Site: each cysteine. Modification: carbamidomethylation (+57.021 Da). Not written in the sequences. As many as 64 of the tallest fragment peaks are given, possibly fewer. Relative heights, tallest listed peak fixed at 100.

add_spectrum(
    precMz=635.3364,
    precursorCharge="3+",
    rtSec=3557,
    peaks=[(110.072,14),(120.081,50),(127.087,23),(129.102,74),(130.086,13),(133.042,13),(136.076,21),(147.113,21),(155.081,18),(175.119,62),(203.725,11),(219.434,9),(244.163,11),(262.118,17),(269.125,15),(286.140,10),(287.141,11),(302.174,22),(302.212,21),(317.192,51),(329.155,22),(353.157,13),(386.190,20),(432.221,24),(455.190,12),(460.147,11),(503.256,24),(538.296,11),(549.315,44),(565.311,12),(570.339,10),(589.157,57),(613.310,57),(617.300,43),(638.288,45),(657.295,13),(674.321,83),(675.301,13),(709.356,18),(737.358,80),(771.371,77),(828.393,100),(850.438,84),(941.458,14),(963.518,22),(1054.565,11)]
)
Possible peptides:
1. DGLTGGHVILLGPGNADAAR: 0.99
Calculated monoisotopic mass: 1902.9912 Da; Error: -2.0 ppm; Backbone bonds with an ion: 13 of 19; From protein: 1-(5-phosphoribosyl)-5-[(5-phosphoribosylamino)methylideneamino]imidazole-4-carboxamideisomerase (PHATRDRAFT_50453, B7GE60); Residues: 64-83; Taxon: Phaeodactylum tricornutum; Observed mass: 1902.987 Da; Stretches of unproven order: D1-L3, T4-H7
Peak assignments: y1 (175.119); y3 (317.192); y4 (432.221); y5 (503.256); y6 (617.300); y7 (674.321); y8 (771.371); y8++ (386.190); y9 (828.393); y11 (1054.565); b3 (286.140); b7 (638.288); b8 (737.358); b9 (850.438); b10 (963.518); y7-NH3 (657.295); y7-NH3++ (329.155); a8 (709.356); internal GP-CO (127.087); internal GP (155.081); internal PGN (269.125); internal TGGH (353.157); internal PGNAD (455.190); imm(H) (110.072)

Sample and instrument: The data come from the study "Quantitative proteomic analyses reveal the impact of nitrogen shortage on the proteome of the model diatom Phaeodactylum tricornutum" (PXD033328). The sample originates from Phaeodactylum tricornutum. Conditions of this sample: strain: Pt1 CCMP2561; material: cells; time: 7 days. The peptides come from proteins digested with trypsin. These are HCD spectra acquired on Q Exactive HF.